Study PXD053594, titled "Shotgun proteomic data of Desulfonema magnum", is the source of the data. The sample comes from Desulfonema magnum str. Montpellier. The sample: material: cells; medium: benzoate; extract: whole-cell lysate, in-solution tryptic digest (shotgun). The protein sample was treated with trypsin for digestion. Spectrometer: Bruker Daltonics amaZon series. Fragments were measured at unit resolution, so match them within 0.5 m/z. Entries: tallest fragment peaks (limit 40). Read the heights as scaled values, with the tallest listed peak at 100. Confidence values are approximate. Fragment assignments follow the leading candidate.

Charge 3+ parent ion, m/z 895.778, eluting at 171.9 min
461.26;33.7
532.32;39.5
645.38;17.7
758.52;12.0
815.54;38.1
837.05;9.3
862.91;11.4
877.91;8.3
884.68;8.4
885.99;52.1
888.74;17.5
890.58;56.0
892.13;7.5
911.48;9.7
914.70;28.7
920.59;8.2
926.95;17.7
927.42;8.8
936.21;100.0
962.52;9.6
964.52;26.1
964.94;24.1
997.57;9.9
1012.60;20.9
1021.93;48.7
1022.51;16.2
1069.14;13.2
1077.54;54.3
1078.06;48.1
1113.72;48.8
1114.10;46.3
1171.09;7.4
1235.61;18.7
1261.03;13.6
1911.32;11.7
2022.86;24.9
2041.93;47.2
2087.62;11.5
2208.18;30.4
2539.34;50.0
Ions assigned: 461.26 = y4 | 532.32 = y5 +A | 645.38 = y6 +L | 758.52 = y7 +L | 815.54 = y8 +G | 914.70 = y9 +V | 862.91 = y17(2+) | 962.52 = b9 | 837.05 = b16(2+) | 885.99 = b17(2+) +V | 936.21 = b18(2+) +V | 964.52 = b19(2+) +G | 1077.54 = b21(2+) +LL | 2539.34 = b25 | 926.95 = b18-H2O(2+) | 1261.03 = b25-H2O(2+) | 877.91 = b17-NH3(2+) or b17-H2O(2+) | 911.48 = y18-NH3(2+) or y18-H2O(2+)
Putative peptide: EAGQKFEGDPAEITAQVVGLLANEAK 0.90
Share of listed intensity explained: 50%
Backbone bonds with an ion: 9 of 25
Protein match: Electron transfer flavoprotein, subunit beta (BamO, A0A975GRI1)
Taxon: Desulfonema magnum
Observed mass: 2684.312 Da